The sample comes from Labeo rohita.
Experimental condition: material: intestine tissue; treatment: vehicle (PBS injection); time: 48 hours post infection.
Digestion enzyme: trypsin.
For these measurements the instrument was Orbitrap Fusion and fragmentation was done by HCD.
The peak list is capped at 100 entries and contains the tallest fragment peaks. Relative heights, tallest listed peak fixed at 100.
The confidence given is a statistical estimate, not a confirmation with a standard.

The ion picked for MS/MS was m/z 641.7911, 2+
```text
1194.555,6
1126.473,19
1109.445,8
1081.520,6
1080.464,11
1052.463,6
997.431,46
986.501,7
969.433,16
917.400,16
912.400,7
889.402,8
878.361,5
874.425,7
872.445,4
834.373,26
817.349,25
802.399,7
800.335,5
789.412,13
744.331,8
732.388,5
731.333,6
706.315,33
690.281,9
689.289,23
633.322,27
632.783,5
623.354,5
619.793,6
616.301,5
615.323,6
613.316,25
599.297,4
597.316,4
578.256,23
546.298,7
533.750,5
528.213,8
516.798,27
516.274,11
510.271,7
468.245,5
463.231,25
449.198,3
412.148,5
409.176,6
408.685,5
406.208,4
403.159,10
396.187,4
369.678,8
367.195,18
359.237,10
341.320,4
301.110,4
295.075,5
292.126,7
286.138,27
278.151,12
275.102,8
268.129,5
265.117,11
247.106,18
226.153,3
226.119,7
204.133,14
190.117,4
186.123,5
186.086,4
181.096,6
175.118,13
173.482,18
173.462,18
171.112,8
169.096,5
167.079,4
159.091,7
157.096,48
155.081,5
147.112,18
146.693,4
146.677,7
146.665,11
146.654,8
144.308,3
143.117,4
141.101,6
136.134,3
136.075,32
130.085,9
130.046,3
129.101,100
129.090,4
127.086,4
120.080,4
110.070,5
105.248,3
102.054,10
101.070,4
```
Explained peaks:
- imm Q, 101.070
- imm E, 102.054
- a2, 129.101
- y1-17, 130.085
- imm Y, 136.075
- y1, 147.112
- b2, 157.096
- int GQ, 186.086
- b3-18, 268.129
- y2, 278.151
- b3, 286.138
- int YQ, 292.126
- int QDG, 301.110
- y3, 406.208
- y7-18(2+), 408.685
- y7-17(2+), 409.176
- b4, 449.198
- y4, 463.231
- y5, 578.256
- precursor-18(2+), 632.783
- y6-17, 689.289
- y6, 706.315
- y7-17, 817.349
- y7, 834.373
- y8, 997.431
- y9-17, 1109.445
- y9, 1126.473
Candidate sequences:
- GVEYQQDGQMK: 99%
PTMs: none; Formula: C53H83N15O20S; Calculated monoisotopic mass: 1281.5660 Da; Precursor error: +1.3 ppm; Backbone bonds with an ion: 9 of 10; Neutral mass: 1281.568 Da; Order taken from the database: G1-V2